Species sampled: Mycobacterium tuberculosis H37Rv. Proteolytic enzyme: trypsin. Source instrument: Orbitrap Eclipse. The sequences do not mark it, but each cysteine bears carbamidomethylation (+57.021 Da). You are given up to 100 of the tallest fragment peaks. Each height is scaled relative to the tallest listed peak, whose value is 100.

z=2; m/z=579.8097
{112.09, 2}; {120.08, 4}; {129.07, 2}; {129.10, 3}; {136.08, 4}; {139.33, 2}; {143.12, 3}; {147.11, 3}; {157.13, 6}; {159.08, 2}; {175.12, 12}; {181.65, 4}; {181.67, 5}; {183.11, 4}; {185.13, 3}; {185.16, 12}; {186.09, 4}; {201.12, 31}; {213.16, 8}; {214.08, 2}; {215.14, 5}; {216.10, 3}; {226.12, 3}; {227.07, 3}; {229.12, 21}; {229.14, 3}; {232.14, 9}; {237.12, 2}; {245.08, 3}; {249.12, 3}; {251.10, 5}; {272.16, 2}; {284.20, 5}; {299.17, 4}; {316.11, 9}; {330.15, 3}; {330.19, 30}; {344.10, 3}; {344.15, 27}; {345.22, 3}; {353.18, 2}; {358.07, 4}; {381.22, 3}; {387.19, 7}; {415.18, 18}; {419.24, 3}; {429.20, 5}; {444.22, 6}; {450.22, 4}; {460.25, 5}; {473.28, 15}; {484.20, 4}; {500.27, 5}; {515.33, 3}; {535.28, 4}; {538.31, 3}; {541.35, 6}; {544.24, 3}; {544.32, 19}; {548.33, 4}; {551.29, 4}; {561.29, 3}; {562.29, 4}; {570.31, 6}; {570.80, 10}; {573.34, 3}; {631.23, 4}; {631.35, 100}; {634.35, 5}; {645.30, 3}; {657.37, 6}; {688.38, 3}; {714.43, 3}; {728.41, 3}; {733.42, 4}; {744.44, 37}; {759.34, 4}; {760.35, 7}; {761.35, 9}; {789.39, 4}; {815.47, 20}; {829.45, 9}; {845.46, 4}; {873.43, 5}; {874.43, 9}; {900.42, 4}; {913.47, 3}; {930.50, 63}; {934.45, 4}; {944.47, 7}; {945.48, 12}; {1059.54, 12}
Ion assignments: 631.35 is y6, 930.50 is y9, 744.44 is y7, 201.12 is a2, 344.15 is b3, 229.12 is b2, 815.47 is y8, 544.32 is y5, 415.18 is b4, 473.28 is y4, 175.12 is y1, 1059.54 is y10, 570.80 is precursor-H2O++, 316.11 is internal-EDA, 387.19 is a4, 157.13 is internal-AI-CO, 429.20 is internal-EDAI, 186.09 is internal-GQ, 216.10 is internal-SAG, 913.47 is y9-NH3, 227.07 is internal-ED-H2O, 185.13 is internal-AI, 245.08 is internal-ED, 159.08 is internal-SA, 129.07 is internal-AG, 112.09 is immonium R-NH3
Call: VEDAISAGQIR
ID confidence: 0.99
Mods: none; Chemical formula: C48H83N15O18; Calculated mass: 1157.6041 Da; Mass error: +0.7 ppm; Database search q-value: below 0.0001; Observed mass: 1157.605 Da; Residues whose order the peaks leave open: G8-I10